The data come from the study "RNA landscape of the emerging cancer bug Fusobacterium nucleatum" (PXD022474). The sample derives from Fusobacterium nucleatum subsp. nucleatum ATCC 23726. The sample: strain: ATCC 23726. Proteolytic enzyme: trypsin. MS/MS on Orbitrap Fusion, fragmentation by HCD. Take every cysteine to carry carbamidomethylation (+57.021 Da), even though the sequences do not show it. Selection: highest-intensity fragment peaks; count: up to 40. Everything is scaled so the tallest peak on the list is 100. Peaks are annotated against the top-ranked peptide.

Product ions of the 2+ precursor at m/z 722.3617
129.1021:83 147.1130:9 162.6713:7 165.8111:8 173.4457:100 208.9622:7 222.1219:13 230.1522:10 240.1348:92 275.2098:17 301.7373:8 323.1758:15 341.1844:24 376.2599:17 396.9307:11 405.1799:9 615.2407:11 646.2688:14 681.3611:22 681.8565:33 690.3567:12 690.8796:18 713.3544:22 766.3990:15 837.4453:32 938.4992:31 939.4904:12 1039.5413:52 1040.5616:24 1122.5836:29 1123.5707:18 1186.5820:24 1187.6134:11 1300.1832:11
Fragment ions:
147.1130 y1+ +K
275.2098 y2+ +K
376.2599 y3+ +T
766.3990 y6+ +NEF
837.4453 y7+ +A
938.4992 y8+ +T
1039.5413 y9+ +T
1186.5820 y10+ +M[+15.9949]
405.1799 b3+ +EKM[+15.9949]
129.1021 y1-H2O+
1122.5836 y10-CH4SO+
240.1348 b2-H2O+
341.1844 b3-CH4SO+
230.1522 a2+
713.3544 parent-H2O++
Peptide: EKM[+15.9949]TTANEFTKK, probability 99%
Mods: oxidation on M3
Chemical formula: C61H102N16O22S
Mass error: +0.9 ppm
Share of listed intensity explained: 57%
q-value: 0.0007
Protein: phosphoenolpyruvate--glycerone phosphotransferase (dhaK, D5RCT7)
Location: 226-237
Organism: Fusobacterium nucleatum
Order not fixed by the main ion series: E1-K2, N7-F9